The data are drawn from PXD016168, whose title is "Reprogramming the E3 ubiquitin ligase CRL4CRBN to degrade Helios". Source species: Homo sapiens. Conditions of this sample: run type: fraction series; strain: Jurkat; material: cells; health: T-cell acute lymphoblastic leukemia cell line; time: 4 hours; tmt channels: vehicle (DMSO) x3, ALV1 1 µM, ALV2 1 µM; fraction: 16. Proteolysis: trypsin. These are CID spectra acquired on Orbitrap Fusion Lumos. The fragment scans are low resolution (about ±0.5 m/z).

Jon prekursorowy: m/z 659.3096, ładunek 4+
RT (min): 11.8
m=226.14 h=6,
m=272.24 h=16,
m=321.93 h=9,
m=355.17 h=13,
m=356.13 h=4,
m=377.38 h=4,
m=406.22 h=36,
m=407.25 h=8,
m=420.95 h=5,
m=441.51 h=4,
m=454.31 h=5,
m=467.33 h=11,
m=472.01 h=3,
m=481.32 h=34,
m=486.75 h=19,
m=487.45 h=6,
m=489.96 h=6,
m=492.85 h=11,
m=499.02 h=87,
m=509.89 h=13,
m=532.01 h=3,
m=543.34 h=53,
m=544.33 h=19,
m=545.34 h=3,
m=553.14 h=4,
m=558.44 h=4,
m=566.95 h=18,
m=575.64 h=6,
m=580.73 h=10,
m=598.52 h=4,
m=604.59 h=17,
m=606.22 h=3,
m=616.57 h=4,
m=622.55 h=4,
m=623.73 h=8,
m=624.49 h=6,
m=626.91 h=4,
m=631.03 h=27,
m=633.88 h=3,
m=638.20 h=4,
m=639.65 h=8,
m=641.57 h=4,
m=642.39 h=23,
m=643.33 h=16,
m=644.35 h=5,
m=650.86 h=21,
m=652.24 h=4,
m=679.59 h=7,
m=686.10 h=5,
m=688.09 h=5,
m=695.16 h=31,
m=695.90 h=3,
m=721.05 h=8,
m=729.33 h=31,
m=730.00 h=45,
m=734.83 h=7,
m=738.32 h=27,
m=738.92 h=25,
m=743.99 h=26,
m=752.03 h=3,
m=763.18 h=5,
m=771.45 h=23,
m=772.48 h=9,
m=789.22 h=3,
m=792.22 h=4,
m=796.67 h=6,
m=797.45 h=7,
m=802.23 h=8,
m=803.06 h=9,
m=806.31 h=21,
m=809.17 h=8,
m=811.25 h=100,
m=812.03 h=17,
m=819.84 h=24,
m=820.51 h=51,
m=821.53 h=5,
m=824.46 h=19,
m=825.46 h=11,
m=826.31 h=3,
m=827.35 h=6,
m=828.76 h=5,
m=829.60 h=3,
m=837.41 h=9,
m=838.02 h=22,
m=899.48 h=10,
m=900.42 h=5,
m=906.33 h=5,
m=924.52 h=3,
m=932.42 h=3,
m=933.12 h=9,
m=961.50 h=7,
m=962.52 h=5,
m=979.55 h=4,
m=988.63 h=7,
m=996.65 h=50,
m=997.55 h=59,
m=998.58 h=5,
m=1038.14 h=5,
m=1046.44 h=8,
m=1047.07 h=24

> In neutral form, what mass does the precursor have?
M = (m/z − 1.00728) × 4 = 2633.209 Da.

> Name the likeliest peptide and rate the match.
- [TMT6plex]-EQSSYHGNQQSYPQEVHGSSR | almost certain

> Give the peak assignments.
272.24 = y5(2+), 321.93 = y6(2+), 406.22 = y4, 407.25 = y4+i, 481.32 = b6(2+), 487.45 = b2, 499.02 = y9(2+), 509.89 = b7(2+), 543.34 = y5, 544.33 = y5+i, 566.95 = b8(2+), 580.73 = y10(2+), 604.59 = y16(3+), 623.73 = y11(2+), 631.03 = b9(2+), 642.39 = y6, 695.16 = b10(2+), 738.32 = b11(2+), 752.03 = y13(2+), 771.45 = y7, 772.48 = y7+i, 809.17 = y14(2+), 819.84 = b12(2+), 824.46 = b5, 825.46 = b5+i, 837.41 = y15(2+), 899.48 = y8, 900.42 = y8+i, 961.50 = b6, 962.52 = b6+i, 996.65 = y9, 1046.44 = b16(2+)

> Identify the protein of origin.
Transcription factor 20 (TCF20, Q9UGU0), residues 6 to 26.

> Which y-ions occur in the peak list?
y4, y5, y6, y7, y8, y9, y10, y11, y13, y14, y15 and y16.

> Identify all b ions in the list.
b2, b5, b6, b7, b8, b9, b10, b11, b12 and b16.